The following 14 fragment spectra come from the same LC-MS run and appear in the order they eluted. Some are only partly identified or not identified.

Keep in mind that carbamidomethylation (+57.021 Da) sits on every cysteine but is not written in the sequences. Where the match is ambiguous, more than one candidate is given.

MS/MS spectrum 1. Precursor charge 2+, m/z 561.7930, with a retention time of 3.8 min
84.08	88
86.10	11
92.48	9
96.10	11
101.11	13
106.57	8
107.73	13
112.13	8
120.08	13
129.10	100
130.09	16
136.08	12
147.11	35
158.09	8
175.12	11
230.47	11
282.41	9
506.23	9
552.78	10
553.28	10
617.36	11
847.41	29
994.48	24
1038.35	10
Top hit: KFDDKDVQK
Probability correct: 0.99
Other candidates: none in contention
Formula: C49H79N13O17
Monoisotopic mass: 1121.5717 Da
Precursor mass error: -0.2 ppm
Share of listed intensity explained: 75%
Species: Aspergillus brasiliensis
Peaks accounted for:
| m/z | ion |
|---|---|
| 84.08 | Imm-K-17 |
| 101.11 | a1 |
| 120.08 | Imm-F |
| 129.10 | y1-18 |
| 130.09 | y1-17 |
| 147.11 | y1 |
| 506.23 | b4 |
| 552.78 | parent-18^2 |
| 553.28 | parent-17^2 |
| 617.36 | y5 |
| 847.41 | y7 |
| 994.48 | y8 |

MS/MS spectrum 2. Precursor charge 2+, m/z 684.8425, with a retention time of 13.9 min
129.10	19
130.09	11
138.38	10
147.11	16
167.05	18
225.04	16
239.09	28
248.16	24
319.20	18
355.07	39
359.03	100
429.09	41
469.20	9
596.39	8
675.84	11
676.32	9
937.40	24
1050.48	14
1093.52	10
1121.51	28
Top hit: SARENYESIATK
Probability correct: 0.90
Other candidates: none in contention
Formula: C57H93N17O22
Monoisotopic mass: 1367.6681 Da
Precursor mass error: +1.7 ppm
Share of listed intensity explained: 38%
Species: Aspergillus brasiliensis
Peaks accounted for:
| m/z | ion |
|---|---|
| 129.10 | y1-18 |
| 130.09 | y1-17 |
| 147.11 | y1 |
| 248.16 | y2 |
| 319.20 | y3 |
| 469.20 | b8^2 |
| 937.40 | b8 |
| 1050.48 | b9 |
| 1093.52 | a10 |
| 1121.51 | b10 |

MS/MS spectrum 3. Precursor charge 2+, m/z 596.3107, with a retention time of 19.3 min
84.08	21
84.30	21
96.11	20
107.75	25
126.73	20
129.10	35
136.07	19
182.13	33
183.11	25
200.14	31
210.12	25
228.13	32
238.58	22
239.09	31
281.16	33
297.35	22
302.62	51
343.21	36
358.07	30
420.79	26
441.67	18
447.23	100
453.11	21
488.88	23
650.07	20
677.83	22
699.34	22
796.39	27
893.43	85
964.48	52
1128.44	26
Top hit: QVAPPSGPDAPR
Probability correct: 0.90
Other candidates: none in contention
Formula: C51H82N16O17
Monoisotopic mass: 1190.6044 Da
Precursor mass error: +2.1 ppm
Share of listed intensity explained: 45%
Species: Aspergillus brasiliensis
Peaks accounted for:
| m/z | ion |
|---|---|
| 200.14 | a2 |
| 210.12 | b2-18 |
| 228.13 | b2 |
| 281.16 | b3-18 |
| 343.21 | y3 |
| 447.23 | y9^2 |
| 699.34 | y7 |
| 796.39 | y8 |
| 893.43 | y9 |
| 964.48 | y10 |

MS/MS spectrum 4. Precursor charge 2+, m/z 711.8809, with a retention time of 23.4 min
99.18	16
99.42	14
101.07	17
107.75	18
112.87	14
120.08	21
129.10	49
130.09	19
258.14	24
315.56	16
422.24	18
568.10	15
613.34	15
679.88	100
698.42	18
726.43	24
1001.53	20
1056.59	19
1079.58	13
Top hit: LRANSAIM(+15.99)QFQK
Probability correct: 0.90
Other candidates: none in contention
Formula: C61H103N19O18S
Monoisotopic mass: 1421.7449 Da
Precursor mass error: +1.6 ppm
Share of listed intensity explained: 68%
Species: Aspergillus brasiliensis
Peaks accounted for:
| m/z | ion |
|---|---|
| 101.07 | Imm-Q |
| 120.08 | Imm-F |
| 129.10 | y1-18 |
| 130.09 | y1-17 |
| 258.14 | y2-17 |
| 422.24 | y3 |
| 613.34 | b6 |
| 679.88 | parent-64^2 |
| 726.43 | b7 |
| 1001.53 | b9 |

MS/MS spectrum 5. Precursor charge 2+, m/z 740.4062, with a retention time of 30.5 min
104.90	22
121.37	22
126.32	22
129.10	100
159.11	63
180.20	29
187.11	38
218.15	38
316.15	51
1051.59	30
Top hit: SVELYKQTIAEAK
Probability correct: 0.90
Other candidates: none in contention
Formula: C66H110N16O22
Monoisotopic mass: 1478.7981 Da
Precursor mass error: -0.1 ppm
Share of listed intensity explained: 77%
Species: Aspergillus brasiliensis
Peaks accounted for:
| m/z | ion |
|---|---|
| 129.10 | y1-18 |
| 159.11 | a2 |
| 187.11 | b2 |
| 218.15 | y2 |
| 316.15 | b3 |
| 1051.59 | y9 |

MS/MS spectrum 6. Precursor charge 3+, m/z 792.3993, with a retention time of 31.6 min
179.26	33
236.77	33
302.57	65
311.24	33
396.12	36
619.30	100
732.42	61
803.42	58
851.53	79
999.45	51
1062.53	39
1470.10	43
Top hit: ITNVNQTNGGVTNGTTAITQNEK
Probability correct: 0.60
Other candidates: none of these (confidence 0.40)
Peaks accounted for:
| m/z | ion |
|---|---|
| 619.30 | y5 |
| 803.42 | y7 |
| 1062.53 | y10 |

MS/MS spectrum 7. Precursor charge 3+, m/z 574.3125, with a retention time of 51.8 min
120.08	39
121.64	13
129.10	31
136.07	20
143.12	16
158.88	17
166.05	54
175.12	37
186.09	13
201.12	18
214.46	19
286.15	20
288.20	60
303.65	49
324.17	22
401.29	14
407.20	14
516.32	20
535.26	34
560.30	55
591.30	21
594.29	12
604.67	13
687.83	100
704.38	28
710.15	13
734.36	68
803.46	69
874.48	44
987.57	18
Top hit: HVSPNAQIAVLSDLEK
Probability correct: 0.99
Other candidates: none in contention
Formula: C75H125N21O25
Monoisotopic mass: 1719.9155 Da
Precursor mass error: +0.1 ppm
Share of listed intensity explained: 40%
Species: Aspergillus brasiliensis
Peaks accounted for:
| m/z | ion |
|---|---|
| 129.10 | y1-18 |
| 303.65 | b6^2 |
| 324.17 | b3 |
| 535.26 | b5 |
| 591.30 | y5 |
| 704.38 | y6 |
| 734.36 | b7 |
| 803.46 | y7 |
| 874.48 | y8 |
| 987.57 | y9 |

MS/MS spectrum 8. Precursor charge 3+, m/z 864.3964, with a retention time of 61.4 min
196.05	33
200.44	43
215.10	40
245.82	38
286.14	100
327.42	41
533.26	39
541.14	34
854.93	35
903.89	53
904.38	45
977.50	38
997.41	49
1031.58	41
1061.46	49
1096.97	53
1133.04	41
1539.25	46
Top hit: VDALAEWDDDATEEDKAALGTEAR
Probability correct: 0.90
Other candidates: none in contention
Formula: C108H167N29O45
Monoisotopic mass: 2590.1671 Da
Precursor mass error: +0.1 ppm
Share of listed intensity explained: 47%
Species: Aspergillus brasiliensis
Peaks accounted for:
| m/z | ion |
|---|---|
| 215.10 | b2 |
| 286.14 | b3 |
| 533.26 | y5 |
| 903.89 | y17^2 |
| 997.41 | b9-18 |
| 1061.46 | y19^2 |
| 1096.97 | y20^2 |

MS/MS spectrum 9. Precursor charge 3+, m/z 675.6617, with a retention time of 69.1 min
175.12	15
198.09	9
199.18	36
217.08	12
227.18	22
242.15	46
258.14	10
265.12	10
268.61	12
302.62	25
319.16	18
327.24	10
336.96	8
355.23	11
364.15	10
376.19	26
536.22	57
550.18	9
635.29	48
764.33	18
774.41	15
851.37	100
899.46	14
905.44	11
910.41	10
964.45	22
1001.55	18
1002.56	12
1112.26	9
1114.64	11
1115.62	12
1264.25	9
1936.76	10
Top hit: AGLIYEAQNTLSEVCGSGR
Probability correct: 0.99
Other candidates: none in contention
Formula: C84H137N25O31S
Monoisotopic mass: 2023.9633 Da
Precursor mass error: -0.0 ppm
Share of listed intensity explained: 67%
Species: Aspergillus brasiliensis
Peaks accounted for:
| m/z | ion |
|---|---|
| 175.12 | y1 |
| 199.18 | int. LI-28 |
| 217.08 | int. SE |
| 227.18 | int. LI |
| 242.15 | b3 |
| 268.61 | y5^2 |
| 327.24 | a4 |
| 355.23 | b4 |
| 364.15 | int. YEA |
| 376.19 | y4 |
| 536.22 | y5 |
| 635.29 | y6 |
| 764.33 | y7 |
| 851.37 | y8 |
| 964.45 | y9 |

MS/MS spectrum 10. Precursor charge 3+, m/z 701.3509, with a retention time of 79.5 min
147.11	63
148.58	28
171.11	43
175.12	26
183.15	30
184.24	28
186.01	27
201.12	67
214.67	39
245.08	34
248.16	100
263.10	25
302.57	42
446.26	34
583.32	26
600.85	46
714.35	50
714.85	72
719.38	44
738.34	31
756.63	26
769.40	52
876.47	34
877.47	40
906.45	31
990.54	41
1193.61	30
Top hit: GLEDFISFTSVHWHLGEK
Probability correct: 0.90
Other candidates: none in contention
Formula: C98H140N24O28
Monoisotopic mass: 2101.0269 Da
Precursor mass error: +1.9 ppm
Share of listed intensity explained: 36%
Species: Aspergillus brasiliensis
Peaks accounted for:
| m/z | ion |
|---|---|
| 147.11 | y1 |
| 171.11 | b2 |
| 446.26 | y4 |
| 583.32 | y5 |
| 714.35 | y12^2 |
| 714.85 | y12^2 M+1 |
| 769.40 | y6 |
| 906.45 | y7 |
| 1193.61 | y10 |

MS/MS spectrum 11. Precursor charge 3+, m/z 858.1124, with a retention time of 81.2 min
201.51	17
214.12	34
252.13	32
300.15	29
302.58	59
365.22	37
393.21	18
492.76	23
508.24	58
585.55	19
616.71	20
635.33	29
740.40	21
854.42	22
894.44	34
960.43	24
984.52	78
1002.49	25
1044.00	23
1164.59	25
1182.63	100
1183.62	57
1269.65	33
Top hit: QPALDFLSFVNASPTPFHAVQSAK
Probability correct: 0.60
Other candidates: none of these (confidence 0.40)
Peaks accounted for:
| m/z | ion |
|---|---|
| 214.12 | int. VN |
| 300.15 | int. ALD |
| 393.21 | b4-17 |
| 492.76 | y9^2 |
| 508.24 | b5-17 |
| 635.33 | y12^2 |
| 740.40 | y7 |
| 984.52 | y9 |
| 1002.49 | b9-17 |
| 1269.65 | y12 |

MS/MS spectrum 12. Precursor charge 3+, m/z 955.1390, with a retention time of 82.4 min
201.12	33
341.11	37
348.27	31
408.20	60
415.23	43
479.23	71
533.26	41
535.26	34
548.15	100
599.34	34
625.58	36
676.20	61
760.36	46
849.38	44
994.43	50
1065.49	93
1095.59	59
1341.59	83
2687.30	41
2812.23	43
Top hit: HAGVAQDSIDAFEINEAFSVVALANM(+15.99)K
Probability correct: 0.60
Other candidates: none of these (confidence 0.40)
Peaks accounted for:
| m/z | ion |
|---|---|
| 201.12 | int. SI |
| 408.20 | y3 |
| 479.23 | y4 |
| 533.26 | b11^2 |
| 599.34 | y6-64 |
| 849.38 | b16^2 |
| 1065.49 | b11 |
| 1095.59 | y10 |
| 1341.59 | b13 |

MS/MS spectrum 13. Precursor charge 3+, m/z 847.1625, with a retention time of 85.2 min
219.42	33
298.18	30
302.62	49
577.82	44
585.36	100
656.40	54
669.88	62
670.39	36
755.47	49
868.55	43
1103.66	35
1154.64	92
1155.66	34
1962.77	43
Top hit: TTLLGAKPSVADIAVYALVAPLVEK
Probability correct: 0.90
Other candidates: none in contention
Formula: C118H199N27O34
Monoisotopic mass: 2538.4673 Da
Precursor mass error: -0.6 ppm
Share of listed intensity explained: 67%
Species: Aspergillus brasiliensis
Peaks accounted for:
| m/z | ion |
|---|---|
| 298.18 | b3-18 |
| 577.82 | b12^2 |
| 585.36 | y5 |
| 656.40 | y6 |
| 669.88 | b14^2 |
| 755.47 | y7 |
| 868.55 | y8 |
| 1154.64 | b12 |

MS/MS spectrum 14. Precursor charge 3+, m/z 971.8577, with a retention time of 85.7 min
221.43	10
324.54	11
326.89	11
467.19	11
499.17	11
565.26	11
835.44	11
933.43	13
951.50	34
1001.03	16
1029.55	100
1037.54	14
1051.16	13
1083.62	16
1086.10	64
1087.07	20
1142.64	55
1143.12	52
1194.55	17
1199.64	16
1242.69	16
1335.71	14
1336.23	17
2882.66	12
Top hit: GWGESIIIGVAAAGQEISTRPFQLVTGR
Probability correct: 0.90
Other candidates: none in contention
Formula: C130H209N37O39
Monoisotopic mass: 2912.5508 Da
Precursor mass error: +0.1 ppm
Share of listed intensity explained: 53%
Species: Aspergillus brasiliensis
Peaks accounted for:
| m/z | ion |
|---|---|
| 951.50 | y18^2 |
| 1001.03 | y19^2 |
| 1029.55 | y20^2 |
| 1086.10 | y21^2 |
| 1142.64 | y22^2 |
| 1242.69 | y24^2 |
| 1335.71 | y26^2 |

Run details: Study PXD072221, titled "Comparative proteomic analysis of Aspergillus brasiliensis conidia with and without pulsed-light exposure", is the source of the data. Taxonomy: Aspergillus brasiliensis CBS 101740. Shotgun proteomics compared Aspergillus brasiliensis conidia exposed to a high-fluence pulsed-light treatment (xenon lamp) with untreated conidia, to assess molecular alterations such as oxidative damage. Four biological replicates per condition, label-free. Sample conditions: strain: CBS 101740; material: conidia; treatment: untreated control; dose: 0 J/cm2. The proteins were cleaved with trypsin. Acquired on Q Exactive HF.